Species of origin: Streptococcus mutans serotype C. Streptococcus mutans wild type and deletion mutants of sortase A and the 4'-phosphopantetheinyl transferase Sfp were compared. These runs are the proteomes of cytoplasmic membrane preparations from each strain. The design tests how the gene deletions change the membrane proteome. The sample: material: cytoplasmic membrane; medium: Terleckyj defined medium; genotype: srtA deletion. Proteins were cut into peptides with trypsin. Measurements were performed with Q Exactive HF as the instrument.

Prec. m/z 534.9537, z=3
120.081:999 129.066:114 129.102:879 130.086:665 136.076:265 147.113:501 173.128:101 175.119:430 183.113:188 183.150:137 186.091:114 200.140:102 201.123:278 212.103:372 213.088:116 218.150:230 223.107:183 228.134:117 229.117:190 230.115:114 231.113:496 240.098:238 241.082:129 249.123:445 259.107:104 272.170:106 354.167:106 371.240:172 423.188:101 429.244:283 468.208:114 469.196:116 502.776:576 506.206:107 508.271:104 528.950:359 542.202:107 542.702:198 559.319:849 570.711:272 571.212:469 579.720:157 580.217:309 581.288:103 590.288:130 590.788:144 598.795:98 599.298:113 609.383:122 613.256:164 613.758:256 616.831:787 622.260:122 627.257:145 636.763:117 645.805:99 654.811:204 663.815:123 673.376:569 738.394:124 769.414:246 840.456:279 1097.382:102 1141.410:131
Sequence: QELDLFAC[+57.0215]VRPVR (confidence 99%)
Mods: carbamidomethylation on C8 | Elemental formula: C70H115N21O20S | Matched intensity: 44% | Bond coverage: 7 of 12 | Protein's organism: Streptococcus mutans
Peak annotations:
120.081 999 imm F
129.066 114 ?
129.102 879 ?
130.086 665 ?
136.076 265 ?
147.113 501 ?
173.128 101 ?
175.119 430 y1
183.113 188 ?
183.150 137 ?
186.091 114 ?
200.140 102 ?
201.123 278 internal LD-28
212.103 372 ?
213.088 116 ?
218.150 230 ?
223.107 183 ?
228.134 117 ?
229.117 190 internal LD
230.115 114 a2
231.113 496 ?
240.098 238 b2-18
241.082 129 b2-17
249.123 445 ?
259.107 104 ?
272.170 106 ?
354.167 106 b3-17
371.240 172 y3
423.188 101 ?
429.244 283 y7^2+
468.208 114 b4-18
469.196 116 b4-17
502.776 576 y8^2+
506.206 107 ?
508.271 104 ?
528.950 359 prec-18^3+
542.202 107 ?
542.702 198 ?
559.319 849 y9^2+
570.711 272 ?
571.212 469 ?
579.720 157 ?
580.217 309 ?
581.288 103 b5-18
590.288 130 ?
590.788 144 ?
598.795 98 ?
599.298 113 b5
609.383 122 y5-17
613.256 164 ?
613.758 256 ?
616.831 787 y10^2+
622.260 122 ?
627.257 145 ?
636.763 117 ?
645.805 99 ?
654.811 204 ?
663.815 123 ?
673.376 569 y11^2+
738.394 124 ?
769.414 246 y6-17
840.456 279 y7-17
1097.382 102 ?
1141.410 131 ?